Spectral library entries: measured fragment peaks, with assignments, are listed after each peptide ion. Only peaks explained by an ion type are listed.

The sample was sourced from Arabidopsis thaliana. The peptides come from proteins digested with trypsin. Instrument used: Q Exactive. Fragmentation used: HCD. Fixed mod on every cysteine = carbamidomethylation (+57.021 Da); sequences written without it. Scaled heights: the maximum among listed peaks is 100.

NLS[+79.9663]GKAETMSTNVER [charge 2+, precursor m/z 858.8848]
	809.896/100.0 [p-H3PO4^2+]
	1137.520/18.2 [y10]
	696.333/15.5 [y13-H3PO4^2+]
	850.373/12.1 [p-NH3^2+]
	1066.482/9.3 [y9]
	1322.635/9.0 [y12]
	297.156/8.1 [b3-H3PO4]
	937.440/7.8 [y8]
	661.822/7.0 [y12^2+]
	705.351/4.9 [y6]
	175.119/4.2 [y1]
	836.393/3.9 [y7]
	745.320/3.7 [y13^2+]
	482.272/3.2 [b5-H3PO4]
	200.139/3.2 [a2]
	753.377/3.1 [y14-H3PO4^2+ isotope]
	752.876/2.8 [y14-H3PO4^2+]
	849.881/2.4 [p-H2O^2+]
	1391.661/2.3 [y13-H3PO4]
	228.134/1.9 [b2]
	553.309/1.8 [b6-H3PO4]
	682.352/1.8 [b7-H3PO4]
	1265.615/1.6 [y11]
Estimated probability: 99%